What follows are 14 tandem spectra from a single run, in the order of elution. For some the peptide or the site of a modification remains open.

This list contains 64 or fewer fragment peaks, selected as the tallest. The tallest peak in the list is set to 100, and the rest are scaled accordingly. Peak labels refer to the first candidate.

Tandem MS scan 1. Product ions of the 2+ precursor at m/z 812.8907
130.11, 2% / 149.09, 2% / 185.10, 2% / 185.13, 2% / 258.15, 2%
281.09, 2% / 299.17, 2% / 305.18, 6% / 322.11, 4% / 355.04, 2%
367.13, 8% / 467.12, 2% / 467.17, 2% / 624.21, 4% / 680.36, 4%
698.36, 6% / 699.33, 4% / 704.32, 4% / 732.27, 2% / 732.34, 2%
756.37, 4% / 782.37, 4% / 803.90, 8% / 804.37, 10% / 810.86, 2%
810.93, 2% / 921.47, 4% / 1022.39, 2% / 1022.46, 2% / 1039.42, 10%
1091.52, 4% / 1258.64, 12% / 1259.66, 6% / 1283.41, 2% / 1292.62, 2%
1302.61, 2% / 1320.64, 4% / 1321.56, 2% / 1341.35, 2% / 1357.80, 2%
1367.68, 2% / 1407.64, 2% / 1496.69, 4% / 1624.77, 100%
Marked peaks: 305.18 is y3 +SAK; 1258.64 is y13; 698.36 is y14^2 +H; 367.13 is b3 +NDH; 624.21 is b5 +PC(cam); 1039.42 is b10; 1407.64 is b14; 704.32 is b14^2; 1022.39 is b10-NH3; 1302.61 is b13-H2O; 803.90 is precursor-H2O^2; 804.37 is precursor-NH3^2; 1624.77 is precursor
Sequence: NDHPC(cam)GSTIGPALSAK
Estimated confidence: high, 90%
Competing matches: none found

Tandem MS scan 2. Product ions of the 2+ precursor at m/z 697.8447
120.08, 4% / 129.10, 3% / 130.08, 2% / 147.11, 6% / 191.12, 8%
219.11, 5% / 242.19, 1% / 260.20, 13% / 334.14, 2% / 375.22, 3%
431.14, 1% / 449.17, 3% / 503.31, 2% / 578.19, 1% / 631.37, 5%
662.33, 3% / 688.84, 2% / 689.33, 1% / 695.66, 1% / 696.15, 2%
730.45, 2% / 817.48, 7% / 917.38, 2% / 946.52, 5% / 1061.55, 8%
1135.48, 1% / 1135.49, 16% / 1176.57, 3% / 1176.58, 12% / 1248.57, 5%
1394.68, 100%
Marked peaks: 147.11 is y1 +K; 260.20 is y2 +I; 375.22 is y3 +D; 503.31 is y4 +K; 631.37 is y5 +Q; 730.45 is y6 +V; 817.48 is y7 +S; 946.52 is y8 +E; 1061.55 is y9 +D; 1176.58 is y10 +D; 662.33 is y11^2 +F; 219.11 is b2 +AF; 334.14 is b3 +D; 449.17 is b4 +D; 1135.49 is b10; 1248.57 is b11 +I; 129.10 is y1-H2O; 130.08 is y1-NH3; 242.19 is y2-H2O; 191.12 is a2; 688.84 is precursor-H2O^2; 689.33 is precursor-NH3^2; 1394.68 is precursor; 120.08 is imm. F
Sequence: AFDDESVQKDIK
Estimated confidence: very high, 99%
Competing matches: none found

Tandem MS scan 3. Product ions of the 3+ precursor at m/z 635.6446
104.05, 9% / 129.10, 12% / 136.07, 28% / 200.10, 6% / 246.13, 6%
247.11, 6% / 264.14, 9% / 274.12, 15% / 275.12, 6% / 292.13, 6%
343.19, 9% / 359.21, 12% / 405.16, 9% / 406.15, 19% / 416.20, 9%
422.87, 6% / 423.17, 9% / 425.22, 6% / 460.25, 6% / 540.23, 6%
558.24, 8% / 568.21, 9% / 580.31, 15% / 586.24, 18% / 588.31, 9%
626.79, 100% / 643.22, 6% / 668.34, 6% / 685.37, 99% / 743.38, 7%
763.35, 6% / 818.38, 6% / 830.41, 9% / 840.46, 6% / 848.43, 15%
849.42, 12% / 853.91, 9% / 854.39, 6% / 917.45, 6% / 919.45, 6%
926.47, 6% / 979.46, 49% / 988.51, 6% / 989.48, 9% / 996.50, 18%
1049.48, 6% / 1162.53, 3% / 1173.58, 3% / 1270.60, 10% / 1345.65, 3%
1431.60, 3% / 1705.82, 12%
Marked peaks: 580.31 is y5; 743.38 is y6 +Y; 830.41 is y7 +S; 917.45 is y8 +S; 1705.82 is y15; 200.10 is b2 +AQ; 988.51 is b9; 1162.53 is b11 +SS; 129.10 is y1-H2O; 763.35 is b14-H2O^2; 104.05 is imm. M; 136.07 is imm. Y
Sequence: AQALRDTTMSSYMSSKK
Estimated confidence: high, 90%
Competing matches: none found

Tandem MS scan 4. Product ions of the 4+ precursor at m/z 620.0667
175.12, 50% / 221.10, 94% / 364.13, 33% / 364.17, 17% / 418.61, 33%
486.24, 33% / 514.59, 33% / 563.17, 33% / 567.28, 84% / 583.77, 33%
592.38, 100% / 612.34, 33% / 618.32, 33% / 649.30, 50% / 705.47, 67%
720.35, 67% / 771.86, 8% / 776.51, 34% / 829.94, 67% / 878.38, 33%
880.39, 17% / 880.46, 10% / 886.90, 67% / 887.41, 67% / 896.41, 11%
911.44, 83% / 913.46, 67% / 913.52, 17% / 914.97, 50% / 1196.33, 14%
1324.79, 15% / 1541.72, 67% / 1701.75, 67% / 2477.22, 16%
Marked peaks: 175.12 is y1 +R; 486.24 is y4 +SSH; 649.30 is y5 +Y; 720.35 is y6 +A; 1541.72 is y15; 514.59 is y15^3; 1701.75 is y16 +C(cam); 886.90 is y17^2 +A; 592.38 is b6; 705.47 is b7 +I; 776.51 is b8 +A; 829.94 is b17^2; 914.97 is b19^2 +VA; 878.38 is y17-NH3^2
Sequence: KPLPGVIAC(cam)SAGNHAQGVAYSSHR
Estimated confidence: high, 90%
Competing matches: none found

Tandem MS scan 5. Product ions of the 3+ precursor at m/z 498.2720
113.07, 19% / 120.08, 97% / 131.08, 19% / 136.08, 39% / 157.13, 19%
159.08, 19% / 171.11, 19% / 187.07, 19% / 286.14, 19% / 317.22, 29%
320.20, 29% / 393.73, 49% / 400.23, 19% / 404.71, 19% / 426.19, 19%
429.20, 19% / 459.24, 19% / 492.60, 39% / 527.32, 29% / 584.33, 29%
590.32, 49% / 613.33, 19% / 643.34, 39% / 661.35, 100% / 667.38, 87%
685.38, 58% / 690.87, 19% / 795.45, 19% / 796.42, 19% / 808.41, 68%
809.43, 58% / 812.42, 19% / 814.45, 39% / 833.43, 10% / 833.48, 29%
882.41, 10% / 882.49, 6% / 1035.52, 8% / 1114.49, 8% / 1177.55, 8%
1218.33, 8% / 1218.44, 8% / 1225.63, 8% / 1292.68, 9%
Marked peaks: 317.22 is y3 +AVK; 590.32 is y6 +DGT; 661.35 is y7 +A; 808.41 is y8 +F; 404.71 is y8^2; 527.32 is b5; 584.33 is b6 +G; 685.38 is b7 +T; 643.34 is y7-H2O; 667.38 is b7-H2O; 814.45 is b8-H2O; 492.60 is precursor-NH3^3; 286.14 is internal DAV; 120.08 is imm. F
Sequence: KLDAVGTFADGTAVK
Estimated confidence: high, 90%
Competing matches: none found

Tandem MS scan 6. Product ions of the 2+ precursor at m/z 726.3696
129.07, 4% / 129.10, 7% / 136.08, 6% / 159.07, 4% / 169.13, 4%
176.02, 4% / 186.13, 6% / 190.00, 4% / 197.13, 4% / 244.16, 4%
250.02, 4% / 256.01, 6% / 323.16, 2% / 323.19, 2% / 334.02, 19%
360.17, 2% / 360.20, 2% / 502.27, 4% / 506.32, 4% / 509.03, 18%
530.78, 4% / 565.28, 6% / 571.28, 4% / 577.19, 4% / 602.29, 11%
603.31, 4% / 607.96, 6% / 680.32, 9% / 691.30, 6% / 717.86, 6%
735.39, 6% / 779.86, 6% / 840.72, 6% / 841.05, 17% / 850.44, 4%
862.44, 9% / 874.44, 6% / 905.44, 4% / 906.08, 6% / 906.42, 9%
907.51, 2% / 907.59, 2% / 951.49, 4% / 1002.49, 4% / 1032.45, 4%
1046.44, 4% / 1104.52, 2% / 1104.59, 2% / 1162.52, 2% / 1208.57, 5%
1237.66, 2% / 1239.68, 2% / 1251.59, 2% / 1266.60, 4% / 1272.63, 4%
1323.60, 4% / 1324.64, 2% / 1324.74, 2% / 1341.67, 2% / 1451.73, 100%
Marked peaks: 602.29 is y5; 862.44 is y7 +FL; 1266.60 is y11; 1323.60 is y12 +G; 186.13 is b2 +KG; 850.44 is b8; 1208.57 is b11 +PC(cam)T; 129.10 is y1-H2O; 717.86 is precursor-NH3^2; 136.08 is imm. Y
Sequence: KGGSPYFLPC(cam)TPK
Estimated confidence: high, 90%
Competing matches: none found

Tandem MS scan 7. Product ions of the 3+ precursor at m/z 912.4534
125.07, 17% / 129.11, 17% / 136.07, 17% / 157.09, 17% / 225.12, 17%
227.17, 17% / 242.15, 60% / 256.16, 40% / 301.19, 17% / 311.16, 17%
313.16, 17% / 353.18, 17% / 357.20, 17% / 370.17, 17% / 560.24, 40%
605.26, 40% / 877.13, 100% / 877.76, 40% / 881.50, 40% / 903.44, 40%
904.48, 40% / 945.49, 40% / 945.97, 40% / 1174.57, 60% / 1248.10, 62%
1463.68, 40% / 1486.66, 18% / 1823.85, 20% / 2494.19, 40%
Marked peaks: 904.48 is y9; 1463.68 is y16; 2494.19 is y26; 242.15 is b2 +IQ; 945.49 is b9; 129.11 is imm. R
Sequence: IQFGGDEVVQAKDGAGSATLSMAQAGAR
Estimated confidence: low, 60%
Competing matches: none found

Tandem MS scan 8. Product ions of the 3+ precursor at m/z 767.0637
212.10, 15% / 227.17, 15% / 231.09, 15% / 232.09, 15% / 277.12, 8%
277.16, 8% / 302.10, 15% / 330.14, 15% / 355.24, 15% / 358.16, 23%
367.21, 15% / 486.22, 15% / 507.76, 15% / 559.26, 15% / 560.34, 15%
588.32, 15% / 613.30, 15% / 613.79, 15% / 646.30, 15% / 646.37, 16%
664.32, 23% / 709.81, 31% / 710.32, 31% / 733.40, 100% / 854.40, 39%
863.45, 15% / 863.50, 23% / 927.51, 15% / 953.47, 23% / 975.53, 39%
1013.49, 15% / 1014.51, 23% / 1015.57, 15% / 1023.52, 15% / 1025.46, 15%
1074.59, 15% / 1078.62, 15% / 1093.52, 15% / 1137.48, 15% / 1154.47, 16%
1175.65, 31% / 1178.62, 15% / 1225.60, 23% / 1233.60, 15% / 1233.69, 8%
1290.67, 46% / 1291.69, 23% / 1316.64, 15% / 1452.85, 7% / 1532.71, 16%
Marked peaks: 733.40 is y7; 367.21 is y7^2; 975.53 is y9 +IE; 1074.59 is y10 +V; 231.09 is b2 +TE; 1014.51 is b8; 507.76 is b8^2; 1225.60 is b10 +PN; 613.30 is b10^2; 1093.52 is b9-H2O
Sequence: TEHIREFTPNVIEPSFGIGR
Estimated confidence: high, 90%
Competing matches: none found
Likely also present: LLQSTQQSPSYIVSSEMSVSK (3+, m/z 767.06): 854.40 is y8; 953.47 is y9; 1233.60 is b11; 1316.64 is y12

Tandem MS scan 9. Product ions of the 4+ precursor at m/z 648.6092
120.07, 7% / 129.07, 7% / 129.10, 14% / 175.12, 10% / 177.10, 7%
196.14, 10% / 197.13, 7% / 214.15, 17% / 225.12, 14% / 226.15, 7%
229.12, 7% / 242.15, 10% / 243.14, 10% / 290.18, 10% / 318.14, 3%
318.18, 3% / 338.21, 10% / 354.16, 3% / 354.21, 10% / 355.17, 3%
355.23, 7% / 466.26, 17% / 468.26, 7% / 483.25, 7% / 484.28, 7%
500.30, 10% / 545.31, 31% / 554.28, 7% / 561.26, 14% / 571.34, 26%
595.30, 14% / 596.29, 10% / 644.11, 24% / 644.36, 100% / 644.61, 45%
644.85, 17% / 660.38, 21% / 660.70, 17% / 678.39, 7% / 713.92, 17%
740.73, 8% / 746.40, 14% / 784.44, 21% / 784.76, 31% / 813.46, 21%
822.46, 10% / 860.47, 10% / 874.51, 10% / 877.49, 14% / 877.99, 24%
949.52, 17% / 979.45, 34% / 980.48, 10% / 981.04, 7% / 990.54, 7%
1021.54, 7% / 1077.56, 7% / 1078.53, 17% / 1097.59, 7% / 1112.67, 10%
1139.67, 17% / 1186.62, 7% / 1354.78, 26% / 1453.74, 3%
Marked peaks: 175.12 is y1 +R; 500.30 is y8^2; 1112.67 is y9 +L; 1354.78 is y11 +EL; 813.46 is y14^2 +EAA; 877.49 is y15^2 +Q; 660.38 is y17^3 +PK; 746.40 is y19^3 +EE; 242.15 is b2 +QL; 355.23 is b3 +L; 484.28 is b4 +E; 981.04 is y17-H2O^2; 225.12 is b2-NH3; 338.21 is b3-NH3; 466.26 is b4-H2O; 595.30 is b5-H2O; 596.29 is b5-NH3; 949.52 is b8-NH3; 1077.56 is b9-H2O; 1078.53 is b9-NH3; 214.15 is a2; 644.11 is precursor-H2O^4; 644.36 is precursor-NH3^4; 243.14 is internal LE; 644.61 is precursor-NH3^4+i; 877.99 is y15^2+i
Sequence: QLLEEPKQEAAELLVDRFPLPR
Estimated confidence: high, 90%
Competing matches: none found

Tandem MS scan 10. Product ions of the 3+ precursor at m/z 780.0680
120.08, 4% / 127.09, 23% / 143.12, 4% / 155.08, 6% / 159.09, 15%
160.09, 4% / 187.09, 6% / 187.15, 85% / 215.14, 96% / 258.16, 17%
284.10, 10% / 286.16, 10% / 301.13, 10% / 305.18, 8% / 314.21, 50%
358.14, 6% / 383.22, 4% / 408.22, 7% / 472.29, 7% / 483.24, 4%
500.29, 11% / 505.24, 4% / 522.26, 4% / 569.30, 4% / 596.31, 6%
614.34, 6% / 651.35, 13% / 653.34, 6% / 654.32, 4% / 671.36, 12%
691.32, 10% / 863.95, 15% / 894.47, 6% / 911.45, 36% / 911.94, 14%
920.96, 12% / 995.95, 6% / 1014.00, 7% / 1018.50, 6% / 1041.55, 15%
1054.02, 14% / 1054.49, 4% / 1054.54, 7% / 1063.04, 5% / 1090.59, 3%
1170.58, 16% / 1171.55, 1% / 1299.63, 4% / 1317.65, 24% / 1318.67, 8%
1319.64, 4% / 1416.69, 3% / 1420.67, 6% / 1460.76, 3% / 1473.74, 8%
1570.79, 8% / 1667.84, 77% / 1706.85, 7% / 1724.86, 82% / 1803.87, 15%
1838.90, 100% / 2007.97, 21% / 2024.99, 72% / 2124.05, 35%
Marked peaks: 305.18 is y3 +GTK; 651.35 is y6 +FAQ; 894.47 is y8 +DK; 1041.55 is y9 +F; 1170.58 is y10 +E; 1317.65 is y11 +F; 1473.74 is y13 +GV; 1570.79 is y14 +P; 1667.84 is y15 +P; 1724.86 is y16 +G; 1838.90 is y17 +N; 2024.99 is y18 +W; 2124.05 is y19 +V; 215.14 is b2 +TI; 314.21 is b3 +V; 500.29 is b4 +W; 614.34 is b5 +N; 671.36 is b6 +G; 1299.63 is y11-H2O; 1706.85 is y16-H2O; 911.45 is y17-NH3^2; 2007.97 is y18-NH3; 1054.02 is y19-NH3^2; 596.31 is b5-H2O; 653.34 is b6-H2O; 654.32 is b6-NH3; 187.15 is a2; 472.29 is a4; 258.16 is internal VW-CO; 286.16 is internal VW; 301.13 is internal WN; 120.08 is imm. F; 159.09 is imm. W
Sequence: TIVWNGPPGVFEFDKFAQGTK
Estimated confidence: very high, 98%
Competing matches: none found

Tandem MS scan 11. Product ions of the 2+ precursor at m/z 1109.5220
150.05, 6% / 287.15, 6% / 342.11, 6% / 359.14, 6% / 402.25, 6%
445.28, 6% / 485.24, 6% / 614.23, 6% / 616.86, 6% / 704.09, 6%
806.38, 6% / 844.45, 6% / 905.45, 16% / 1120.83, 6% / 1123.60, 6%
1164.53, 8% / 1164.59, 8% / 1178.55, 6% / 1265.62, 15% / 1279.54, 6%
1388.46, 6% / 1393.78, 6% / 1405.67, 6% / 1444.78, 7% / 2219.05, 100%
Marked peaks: 402.25 is y3 +INR; 1164.59 is y9; 1265.62 is y10 +T
Sequence: FFWGDGDKTLFWNSDINR
Estimated confidence: low, 60%
Competing matches: none found

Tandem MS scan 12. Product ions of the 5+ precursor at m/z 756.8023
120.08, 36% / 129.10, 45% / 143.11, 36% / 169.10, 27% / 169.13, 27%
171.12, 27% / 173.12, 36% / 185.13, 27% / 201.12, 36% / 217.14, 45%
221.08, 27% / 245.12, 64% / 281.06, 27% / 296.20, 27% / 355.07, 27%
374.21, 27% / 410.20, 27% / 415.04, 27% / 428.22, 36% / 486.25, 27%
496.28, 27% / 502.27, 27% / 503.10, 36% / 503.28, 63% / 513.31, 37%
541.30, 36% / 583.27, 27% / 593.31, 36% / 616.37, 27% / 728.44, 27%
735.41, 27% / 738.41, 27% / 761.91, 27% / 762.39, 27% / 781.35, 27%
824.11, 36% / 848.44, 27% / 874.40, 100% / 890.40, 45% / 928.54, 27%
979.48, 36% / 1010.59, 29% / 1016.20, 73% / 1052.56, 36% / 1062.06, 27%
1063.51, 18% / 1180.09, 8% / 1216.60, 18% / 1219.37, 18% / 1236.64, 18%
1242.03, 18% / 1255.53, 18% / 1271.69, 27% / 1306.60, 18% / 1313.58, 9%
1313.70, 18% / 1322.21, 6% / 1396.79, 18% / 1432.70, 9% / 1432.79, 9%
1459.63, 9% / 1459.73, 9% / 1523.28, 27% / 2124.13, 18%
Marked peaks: 374.21 is y3 +AQR; 502.27 is y4 +Q; 728.44 is y6 +LL; 1010.59 is y9 +PAN; 171.12 is b2 +AV; 428.22 is b5 +EAG; 541.30 is b6 +I; 1052.56 is y18-H2O^2; 410.20 is b5-H2O; 120.08 is imm. F
Sequence: AVEAGIPVPAFSTALSFYDGYRSEKLPANLLQAQR
Estimated confidence: low, 60%
Competing matches: none found

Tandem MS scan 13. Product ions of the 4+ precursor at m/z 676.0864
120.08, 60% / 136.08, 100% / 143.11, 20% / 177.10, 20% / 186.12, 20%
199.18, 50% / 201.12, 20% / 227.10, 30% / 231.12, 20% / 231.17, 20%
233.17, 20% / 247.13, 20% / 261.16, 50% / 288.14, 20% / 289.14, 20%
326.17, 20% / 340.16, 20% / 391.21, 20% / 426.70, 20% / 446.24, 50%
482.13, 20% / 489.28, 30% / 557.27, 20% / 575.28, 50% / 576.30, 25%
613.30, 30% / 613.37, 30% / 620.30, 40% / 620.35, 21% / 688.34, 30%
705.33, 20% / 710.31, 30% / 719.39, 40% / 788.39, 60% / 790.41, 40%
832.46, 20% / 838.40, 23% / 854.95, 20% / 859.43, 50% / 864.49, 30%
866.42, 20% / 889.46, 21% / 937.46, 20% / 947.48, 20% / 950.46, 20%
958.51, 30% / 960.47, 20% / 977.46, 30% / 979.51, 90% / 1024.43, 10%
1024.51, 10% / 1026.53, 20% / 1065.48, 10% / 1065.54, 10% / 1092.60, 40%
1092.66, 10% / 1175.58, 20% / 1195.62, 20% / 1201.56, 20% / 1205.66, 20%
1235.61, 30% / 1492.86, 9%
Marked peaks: 446.24 is y4; 575.28 is y5 +E; 788.39 is y7 +NV; 859.43 is y8 +A; 958.51 is y9 +V; 1235.61 is y11 +NY; 557.27 is y5-H2O; 288.14 is b3-H2O; 613.30 is b6-H2O; 688.34 is internal PTVFEN; 120.08 is imm. F; 136.08 is imm. Y
Sequence: GTFPEVYVPTVFENYVANVEVDGR
Estimated confidence: high, 90%
Competing matches: none found

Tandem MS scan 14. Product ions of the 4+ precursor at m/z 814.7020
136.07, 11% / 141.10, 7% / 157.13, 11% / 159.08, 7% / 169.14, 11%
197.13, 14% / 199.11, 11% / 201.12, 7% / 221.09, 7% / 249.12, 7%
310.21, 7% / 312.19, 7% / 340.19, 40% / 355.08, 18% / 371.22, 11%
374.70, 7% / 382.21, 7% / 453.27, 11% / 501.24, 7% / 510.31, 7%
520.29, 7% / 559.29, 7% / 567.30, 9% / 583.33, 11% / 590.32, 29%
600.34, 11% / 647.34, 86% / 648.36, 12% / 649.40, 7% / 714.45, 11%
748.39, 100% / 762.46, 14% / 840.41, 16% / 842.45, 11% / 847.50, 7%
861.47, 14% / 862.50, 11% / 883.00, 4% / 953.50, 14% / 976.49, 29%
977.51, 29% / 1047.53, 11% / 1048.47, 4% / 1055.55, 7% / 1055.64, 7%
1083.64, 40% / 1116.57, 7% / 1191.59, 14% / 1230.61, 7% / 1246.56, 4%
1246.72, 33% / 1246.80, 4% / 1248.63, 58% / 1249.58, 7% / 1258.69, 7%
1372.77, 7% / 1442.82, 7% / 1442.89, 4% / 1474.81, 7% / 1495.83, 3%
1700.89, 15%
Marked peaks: 590.32 is y5; 647.34 is y6 +G; 748.39 is y7 +T; 374.70 is y7^2; 861.47 is y8 +L; 976.49 is y9 +D; 1047.53 is y10 +A; 1191.59 is y12 +GS; 1248.63 is y13 +G; 1474.81 is y15 +LI; 1700.89 is y17 +PE; 600.34 is b6; 842.45 is b8 +LE; 1083.64 is b10 +KL; 1246.72 is b11 +Y; 1442.82 is b13 +PV; 1116.57 is y11-H2O; 1230.61 is y13-H2O; 382.21 is b4-H2O; 883.00 is b16-NH3^2; 1055.64 is a10; 159.08 is internal SA; 197.13 is internal PV; 201.12 is internal LS; 310.21 is internal PVI; 340.19 is internal IPE; 453.27 is internal IPEL; 136.07 is imm. Y
Sequence: ALSQTVLEKLYPVIPELIGGSADLTGSNLTR
Estimated confidence: very high, 99%
Competing matches: none found

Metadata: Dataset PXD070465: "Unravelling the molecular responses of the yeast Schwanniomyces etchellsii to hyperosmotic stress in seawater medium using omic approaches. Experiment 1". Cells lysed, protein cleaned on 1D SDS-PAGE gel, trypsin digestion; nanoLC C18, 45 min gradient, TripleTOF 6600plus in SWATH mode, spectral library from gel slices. Recorded for this sample: organism: Schwanniomyces etchellsii; strain: CECT 11406; material: yeast cells. Proteins were cut into peptides with trypsin. Run on TripleTOF 6600+.